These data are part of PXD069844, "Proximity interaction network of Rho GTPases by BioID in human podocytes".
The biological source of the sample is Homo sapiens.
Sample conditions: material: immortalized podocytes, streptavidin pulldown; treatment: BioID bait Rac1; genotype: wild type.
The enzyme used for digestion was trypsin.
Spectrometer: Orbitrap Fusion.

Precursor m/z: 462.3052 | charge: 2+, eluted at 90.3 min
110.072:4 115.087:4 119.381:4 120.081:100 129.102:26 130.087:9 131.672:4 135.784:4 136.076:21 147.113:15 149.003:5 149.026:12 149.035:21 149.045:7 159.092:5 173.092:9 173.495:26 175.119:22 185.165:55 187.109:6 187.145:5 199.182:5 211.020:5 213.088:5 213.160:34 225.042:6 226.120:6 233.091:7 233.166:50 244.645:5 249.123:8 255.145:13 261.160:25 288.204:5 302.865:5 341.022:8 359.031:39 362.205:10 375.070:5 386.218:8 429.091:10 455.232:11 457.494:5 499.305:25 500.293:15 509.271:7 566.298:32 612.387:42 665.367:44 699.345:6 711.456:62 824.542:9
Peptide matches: {"VLVLLNPR": "99%"}
Mods: none | Molecular formula: C43H78N12O10 | Calculated mass: 922.5964 Da | Backbone bonds with an ion: 6 of 7 | Protein: Sphingosine kinase 1 (SPHK1, Q9NYA1) | Organism: Homo sapiens | Measured neutral mass: 922.596 Da
Fragment assignments:
175.119 → y1
185.165 → a2
213.160 → b2
255.145 → y2-17
386.218 → y3
499.305 → y4
612.387 → y5
711.456 → y6
824.542 → y7